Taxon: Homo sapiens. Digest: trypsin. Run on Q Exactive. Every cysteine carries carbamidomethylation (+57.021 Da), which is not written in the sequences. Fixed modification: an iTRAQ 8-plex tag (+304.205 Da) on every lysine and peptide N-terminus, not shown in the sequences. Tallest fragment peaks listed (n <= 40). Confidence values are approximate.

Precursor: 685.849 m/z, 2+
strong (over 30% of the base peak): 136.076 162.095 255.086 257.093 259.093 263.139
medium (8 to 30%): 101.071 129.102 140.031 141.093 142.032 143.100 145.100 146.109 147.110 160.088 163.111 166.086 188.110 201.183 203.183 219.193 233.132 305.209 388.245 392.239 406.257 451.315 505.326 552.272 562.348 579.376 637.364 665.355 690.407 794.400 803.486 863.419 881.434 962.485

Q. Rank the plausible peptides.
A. SCLESVQPF
Chance of being right: 99%

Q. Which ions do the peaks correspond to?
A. {"101.071": "imm. Q", "166.086": "y(1)", "263.139": "y(2)", "305.209": "cleaved tag", "392.239": "b(1)", "552.272": "b(2)", "637.364": "a(3)", "665.355": "b(3)", "794.400": "b(4)", "863.419": "b(5)-H2O", "881.434": "b(5)", "962.485": "b(6)-H2O"}

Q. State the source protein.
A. Protein Niban 1 (NIBAN1, Q9BZQ8), residues 338 to 346.

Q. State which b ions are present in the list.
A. b1, b2, b3, b4 and b5.

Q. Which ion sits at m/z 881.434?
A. At m/z 881.434: b(5), corresponding to the first 5 residues (SCLES), charge 1+.